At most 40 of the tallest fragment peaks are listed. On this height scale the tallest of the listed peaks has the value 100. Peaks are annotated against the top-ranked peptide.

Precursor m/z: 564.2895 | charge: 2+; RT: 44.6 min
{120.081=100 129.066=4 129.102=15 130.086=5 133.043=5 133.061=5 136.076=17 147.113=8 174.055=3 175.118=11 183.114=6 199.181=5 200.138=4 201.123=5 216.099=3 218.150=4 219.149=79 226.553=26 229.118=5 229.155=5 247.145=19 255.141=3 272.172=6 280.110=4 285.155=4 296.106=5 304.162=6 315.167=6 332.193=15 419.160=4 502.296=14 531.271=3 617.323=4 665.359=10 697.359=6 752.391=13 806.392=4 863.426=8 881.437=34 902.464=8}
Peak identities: 147.11 = y1; 218.15 = y2; 332.19 = y3; 502.30 = y5; 665.36 = y6; 752.39 = y7; 881.44 = y8; 247.15 = b2; 129.10 = y1-H2O; 130.09 = y1-NH3; 200.14 = y2-H2O; 201.12 = y2-NH3; 315.17 = y3-NH3; 863.43 = y8-H2O; 219.15 = a2; 229.12 = int. VE; 285.16 = int. GLN; 120.08 = imm. F; 136.08 = imm. Y
Peptide call: FVESYGLNAK (confident)
Formula: C52H78N12O16; Calculated mass: 1126.5659 Da; Error: -1.3 ppm; Intensity explained: 74%; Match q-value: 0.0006; Protein: Aspartyl/glutamyl-tRNA(Asn/Gln) amidotransferase subunit B (gatB, A0ABX5QSJ5); Organism: Fervidobacterium changbaicum

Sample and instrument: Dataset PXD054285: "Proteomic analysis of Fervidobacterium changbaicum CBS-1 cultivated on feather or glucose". Taxon: Fervidobacterium changbaicum. Experimental condition: strain: CBS-1; genome: CP026721. enzyme=trypsin. Spectra were acquired on Orbitrap Exploris 480.